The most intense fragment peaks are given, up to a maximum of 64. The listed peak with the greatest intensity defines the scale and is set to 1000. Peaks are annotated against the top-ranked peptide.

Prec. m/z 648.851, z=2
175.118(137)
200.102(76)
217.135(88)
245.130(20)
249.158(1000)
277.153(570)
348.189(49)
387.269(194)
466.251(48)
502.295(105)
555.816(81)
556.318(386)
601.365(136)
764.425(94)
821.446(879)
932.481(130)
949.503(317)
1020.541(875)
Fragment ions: [(175.12, "y1"), (387.27, "y3"), (502.30, "y4"), (601.37, "y5"), (764.43, "y6"), (821.45, "y7"), (949.50, "y8"), (1020.54, "y9"), (277.15, "b2"), (348.19, "b3"), (932.48, "y8-17"), (466.25, "y8-18^2+"), (249.16, "a2"), (200.10, "AQ internal")]
Leading candidate: YLAQGYVDLVR - 99%
Modified residues: none
Formula: C60H93N15O17
Calculated monoisotopic mass: 1295.6874 Da
Intensity explained: 89%
Bonds covered: 8 of 10
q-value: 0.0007
Residues whose order the peaks leave open: Y1-L2, L9-V10

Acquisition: The peptides result from digestion with trypsin. Note that the instrument was Q Exactive.